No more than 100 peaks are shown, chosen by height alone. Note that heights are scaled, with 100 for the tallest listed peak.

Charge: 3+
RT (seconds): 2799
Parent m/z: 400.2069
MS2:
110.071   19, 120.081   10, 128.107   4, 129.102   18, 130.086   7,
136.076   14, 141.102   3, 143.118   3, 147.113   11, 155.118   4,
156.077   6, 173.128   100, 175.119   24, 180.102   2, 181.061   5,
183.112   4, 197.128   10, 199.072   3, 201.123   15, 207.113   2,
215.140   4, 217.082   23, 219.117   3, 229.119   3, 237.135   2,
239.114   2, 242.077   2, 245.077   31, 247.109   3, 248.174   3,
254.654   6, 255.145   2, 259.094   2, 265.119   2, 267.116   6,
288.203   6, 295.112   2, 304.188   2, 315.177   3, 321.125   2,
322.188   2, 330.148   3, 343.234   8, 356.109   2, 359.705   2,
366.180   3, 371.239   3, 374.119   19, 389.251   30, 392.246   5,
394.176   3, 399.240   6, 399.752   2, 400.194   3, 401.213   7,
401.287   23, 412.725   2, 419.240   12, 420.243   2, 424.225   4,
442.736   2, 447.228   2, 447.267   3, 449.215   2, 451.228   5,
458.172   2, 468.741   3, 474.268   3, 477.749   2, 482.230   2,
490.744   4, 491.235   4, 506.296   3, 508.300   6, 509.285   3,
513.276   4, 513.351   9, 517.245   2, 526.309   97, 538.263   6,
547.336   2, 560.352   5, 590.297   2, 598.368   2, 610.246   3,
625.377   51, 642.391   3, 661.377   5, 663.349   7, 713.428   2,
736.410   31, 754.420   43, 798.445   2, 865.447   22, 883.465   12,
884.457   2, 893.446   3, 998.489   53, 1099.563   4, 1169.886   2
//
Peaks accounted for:
mz,ion
110.07,imm(H)
173.13,a2
175.12,y1
183.11,b2-H2O
197.13,internal-TL-H2O
201.12,b2
215.14,internal-TL
217.08,internal-DE-CO
229.12,internal-LD
237.14,internal-VH
239.11,internal-HT
245.08,internal-DE
254.65,y4-H2O++
255.15,y4-NH3++
259.09,internal-EE
288.20,y2
304.19,y5-H2O++
356.11,internal-DEE-H2O
371.24,y3-H2O
374.12,internal-DEE
389.25,y3
490.74,y8-H2O++
491.24,y8-NH3++
508.30,y4-H2O
509.29,y4-NH3
526.31,y4
625.38,y5
736.41,y6-H2O
754.42,y6
865.45,y7-H2O
883.47,y7
998.49,y8
Peptide matches:
- SLDEEVHTLR, 0.99
Modified residues: none; Precursor error: -0.1 ppm; Intensity explained: 68%; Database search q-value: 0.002; Observed mass: 1197.599 Da; Order taken from the database: S1-L2

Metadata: Cleaved with trypsin. Instrument | Orbitrap Exploris 480.